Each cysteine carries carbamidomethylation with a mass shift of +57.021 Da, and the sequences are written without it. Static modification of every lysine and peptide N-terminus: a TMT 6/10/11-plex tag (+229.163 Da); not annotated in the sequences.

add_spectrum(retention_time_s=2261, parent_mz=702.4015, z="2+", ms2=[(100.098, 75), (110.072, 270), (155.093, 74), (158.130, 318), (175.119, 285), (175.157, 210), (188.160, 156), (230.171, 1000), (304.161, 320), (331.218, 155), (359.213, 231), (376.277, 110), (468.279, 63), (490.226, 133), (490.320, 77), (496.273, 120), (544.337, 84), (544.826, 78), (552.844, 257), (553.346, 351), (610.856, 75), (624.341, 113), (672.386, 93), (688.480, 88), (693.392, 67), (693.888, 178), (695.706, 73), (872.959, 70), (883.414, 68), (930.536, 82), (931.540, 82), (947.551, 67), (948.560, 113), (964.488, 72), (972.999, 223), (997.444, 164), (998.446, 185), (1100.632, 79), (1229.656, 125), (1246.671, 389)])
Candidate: TKPEGEER
Chance of being right: 99%
Not ruled out: n/a
Chemical formula: C54[13C]8H104N14[15N]2O20
Precursor error: +4.5 ppm
Backbone bonds with an ion: 5 of 7
Protein match: Inter-alpha-trypsin inhibitor heavy chain 4 (ITIH4, A0ABI7XZM6)
Protein's organism: Felis catus
Measured neutral mass: 1402.788 Da
Identified fragments: whole tag 230.171 | y2 304.161 | y1 175.119 | precursor-17^2 693.888 | b1 331.218 | y4 490.226 | b2 688.480 | b6 1100.632 | precursor-18^2 693.392

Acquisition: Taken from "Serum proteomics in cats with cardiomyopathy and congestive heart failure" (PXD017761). Origin (species): Felis catus. Sample conditions: material: serum. Proteins were digested with trypsin. Data acquired on Q Exactive.